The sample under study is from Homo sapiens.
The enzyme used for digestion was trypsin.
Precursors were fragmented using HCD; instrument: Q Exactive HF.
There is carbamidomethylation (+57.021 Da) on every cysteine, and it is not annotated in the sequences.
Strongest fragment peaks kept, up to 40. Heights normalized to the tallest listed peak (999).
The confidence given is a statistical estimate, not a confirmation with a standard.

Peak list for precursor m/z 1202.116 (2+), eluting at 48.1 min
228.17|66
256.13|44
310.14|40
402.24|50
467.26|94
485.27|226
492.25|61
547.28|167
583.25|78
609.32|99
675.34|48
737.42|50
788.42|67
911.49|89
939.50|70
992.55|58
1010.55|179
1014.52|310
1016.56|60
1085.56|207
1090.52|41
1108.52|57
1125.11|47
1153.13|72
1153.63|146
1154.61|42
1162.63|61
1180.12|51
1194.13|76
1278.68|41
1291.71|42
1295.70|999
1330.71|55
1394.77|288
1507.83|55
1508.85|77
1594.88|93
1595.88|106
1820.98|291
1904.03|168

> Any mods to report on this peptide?
Yes. What should be reported: phosphorylation on T5.

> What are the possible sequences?
1. SSVKT[Phospho]PESIVPIAPELQPSTSR - 99%

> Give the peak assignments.
228.17 -> VK internal | 256.13 -> b3-H2O | 402.24 -> b4 | 485.27 -> b5-H3PO4 | 547.28 -> y5 | 583.25 -> b5 | 675.34 -> y6 | 788.42 -> y7 | 911.49 -> b9-H3PO4 | 1010.55 -> b10-H3PO4 | 1014.52 -> y9 | 1016.56 -> y19-H3PO4++ | 1085.56 -> y10 | 1090.52 -> b10-H2O | 1108.52 -> b10 | 1153.13 -> p-H3PO4++ | 1153.63 -> p-H3PO4++ M+1 | 1278.68 -> y12-NH3 | 1291.71 -> b13-H3PO4 | 1295.70 -> y12 | 1394.77 -> y13 | 1507.83 -> y14 | 1594.88 -> y15 | 1595.88 -> y15 M+1 | 1820.98 -> y17 | 1904.03 -> y18-H3PO4

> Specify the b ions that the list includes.
b4, b5 and b10.

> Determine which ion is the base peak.
That peak, m/z 1295.70, is y12: the last 12 residues (PIAPELQPSTSR), charge 1+.